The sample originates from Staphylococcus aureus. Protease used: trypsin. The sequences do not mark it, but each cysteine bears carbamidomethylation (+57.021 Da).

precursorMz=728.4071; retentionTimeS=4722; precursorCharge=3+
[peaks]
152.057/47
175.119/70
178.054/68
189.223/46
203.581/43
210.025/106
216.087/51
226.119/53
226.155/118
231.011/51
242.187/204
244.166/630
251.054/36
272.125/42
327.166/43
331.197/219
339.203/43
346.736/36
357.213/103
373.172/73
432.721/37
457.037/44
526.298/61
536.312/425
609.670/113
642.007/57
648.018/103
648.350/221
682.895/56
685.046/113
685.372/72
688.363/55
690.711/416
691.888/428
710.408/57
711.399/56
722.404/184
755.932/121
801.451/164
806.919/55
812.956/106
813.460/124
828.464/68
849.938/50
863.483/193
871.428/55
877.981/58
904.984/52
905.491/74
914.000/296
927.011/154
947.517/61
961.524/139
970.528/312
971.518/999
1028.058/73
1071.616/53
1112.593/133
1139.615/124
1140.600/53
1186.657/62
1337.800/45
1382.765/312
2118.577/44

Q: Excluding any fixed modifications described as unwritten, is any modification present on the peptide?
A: No, none to report.

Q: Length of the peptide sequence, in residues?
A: Number of residues: 20.

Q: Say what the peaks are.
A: 226.155 is y2-H2O; 242.187 is b2; 244.166 is y2; 331.197 is y3; 339.203 is b3-H2O; 357.213 is b3; 536.312 is y10 2+; 609.670 is y17 3+; 648.018 is y18 3+; 648.350 is y18 3+ M+1; 690.711 is y19 3+; 691.888 is y13 2+; 710.408 is y7-NH3; 722.404 is parent-H2O 3+; 755.932 is y14 2+; 801.451 is b7; 812.956 is y15 2+; 813.460 is y15 2+ M+1; 863.483 is y16 2+; 905.491 is y17-NH3 2+; 914.000 is y17 2+; 927.011 is b17 2+; 961.524 is b18-H2O 2+; 970.528 is b18 2+; 971.518 is y18 2+; 1071.616 is y10; 1112.593 is b10; 1382.765 is y13

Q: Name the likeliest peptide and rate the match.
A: IKDTTNKPVDTSRPTVVSPK
Confidence in the match: confident, 99%